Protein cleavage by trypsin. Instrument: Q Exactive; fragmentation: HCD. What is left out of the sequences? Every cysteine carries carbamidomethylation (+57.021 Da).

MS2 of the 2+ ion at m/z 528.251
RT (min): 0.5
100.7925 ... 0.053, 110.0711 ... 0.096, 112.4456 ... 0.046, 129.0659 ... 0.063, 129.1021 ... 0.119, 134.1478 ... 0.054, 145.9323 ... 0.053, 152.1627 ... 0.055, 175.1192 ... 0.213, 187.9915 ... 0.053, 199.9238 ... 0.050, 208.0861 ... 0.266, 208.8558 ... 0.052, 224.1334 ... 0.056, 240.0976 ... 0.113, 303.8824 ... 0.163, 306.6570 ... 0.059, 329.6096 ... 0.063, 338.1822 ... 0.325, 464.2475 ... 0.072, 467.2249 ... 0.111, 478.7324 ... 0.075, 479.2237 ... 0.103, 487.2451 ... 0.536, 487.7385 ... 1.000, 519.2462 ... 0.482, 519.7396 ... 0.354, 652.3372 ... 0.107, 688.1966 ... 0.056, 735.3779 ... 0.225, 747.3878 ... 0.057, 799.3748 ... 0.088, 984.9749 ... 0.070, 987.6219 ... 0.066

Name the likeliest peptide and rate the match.
1. QQM[Oxidation]GKEYR, probability 0.99

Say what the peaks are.
y1	175.1192
y2	338.1822
y3	467.2249
y5	652.3372
y6	799.3748
y6-CH4SO	735.3779
b2-NH3	240.0976
p-H2O²⁺	519.2462
p-NH3²⁺	519.7396

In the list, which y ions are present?
y1, y2, y3, y5 and y6.

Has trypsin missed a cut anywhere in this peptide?
1, C-terminal to K5.

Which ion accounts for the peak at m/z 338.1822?
That's y2 at m/z 338.1822, in other words the last 2 residues (YR), charge 1+.